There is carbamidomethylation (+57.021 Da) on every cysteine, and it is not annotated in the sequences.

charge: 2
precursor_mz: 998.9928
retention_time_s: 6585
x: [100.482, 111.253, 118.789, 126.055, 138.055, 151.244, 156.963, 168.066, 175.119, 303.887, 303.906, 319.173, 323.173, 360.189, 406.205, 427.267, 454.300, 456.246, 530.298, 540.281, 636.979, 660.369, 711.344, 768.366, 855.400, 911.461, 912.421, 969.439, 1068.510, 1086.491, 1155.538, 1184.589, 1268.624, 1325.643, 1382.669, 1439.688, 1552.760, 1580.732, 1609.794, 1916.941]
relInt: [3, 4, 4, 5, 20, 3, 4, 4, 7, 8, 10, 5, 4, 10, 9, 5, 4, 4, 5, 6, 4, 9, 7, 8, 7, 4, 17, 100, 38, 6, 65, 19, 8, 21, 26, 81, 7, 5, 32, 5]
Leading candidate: SSGGVGLGGGLSVGGSGFSASSGR 0.99
Chemical formula: C81H133N27O32
Source protein: Keratin, type II cytoskeletal 5 (KRT5, P13647)
Residues: 536-559
Measured neutral mass: 1995.971 Da
Interpreted peaks:
- 175.12: y1
- 319.17: y3
- 406.21: y4
- 540.28: b7-H2O
- 711.34: y7
- 768.37: y8
- 855.40: y9
- 911.46: b12-H2O
- 912.42: y10
- 969.44: y11
- 1068.51: y12
- 1155.54: y13
- 1268.62: y14
- 1325.64: y15
- 1382.67: y16
- 1439.69: y17
- 1552.76: y18
- 1609.79: y19

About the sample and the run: The sample material stems from Homo sapiens. Fragmentation: HCD.